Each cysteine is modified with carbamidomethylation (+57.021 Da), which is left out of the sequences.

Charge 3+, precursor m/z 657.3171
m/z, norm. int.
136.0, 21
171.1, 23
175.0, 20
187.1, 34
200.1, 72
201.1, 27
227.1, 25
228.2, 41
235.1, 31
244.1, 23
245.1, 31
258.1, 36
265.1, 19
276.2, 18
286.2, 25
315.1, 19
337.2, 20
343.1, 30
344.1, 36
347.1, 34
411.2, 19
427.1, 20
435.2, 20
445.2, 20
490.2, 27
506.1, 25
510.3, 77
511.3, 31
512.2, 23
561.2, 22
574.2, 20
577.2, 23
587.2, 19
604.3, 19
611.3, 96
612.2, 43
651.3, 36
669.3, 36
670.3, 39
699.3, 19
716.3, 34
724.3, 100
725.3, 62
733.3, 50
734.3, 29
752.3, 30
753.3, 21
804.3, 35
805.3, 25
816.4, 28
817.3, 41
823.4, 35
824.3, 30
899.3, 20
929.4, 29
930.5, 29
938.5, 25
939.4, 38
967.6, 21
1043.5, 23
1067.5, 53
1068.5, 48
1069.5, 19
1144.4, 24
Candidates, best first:
* NIDFNEAVEDVITYAEK (prob. 0.99)
Formula: C87H132N20O32
Error: -1.1 ppm
Explained intensity: 47%
Source protein: Uncharacterized protein (Tery_0837, Q117S4)
Organism: Trichodesmium erythraeum
Observed mass: 1968.929 Da
Peak identities:
y6	724.3
y5	611.3
y4	510.3
a2	200.1
y9	1067.5
b6	733.3
y5 M+1	612.2
b2	228.2
precursor-18^3	651.3
b7	804.3
y7	823.4
y3	347.1
b6-17	716.3
y4 M+1	511.3
b3	343.1
b6 M+1	734.3
b4	490.2
y8	938.5
immonium Y	136.0
b10^2	574.2
b5-17	587.2
a3	315.1
b5	604.3
y2	276.2

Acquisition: Sample from Trichodesmium erythraeum IMS101. Recorded for this sample: strain: IMS101. Protease used: trypsin. The instrument was Orbitrap Fusion. MS2 resolution: low (0.5 m/z tolerance).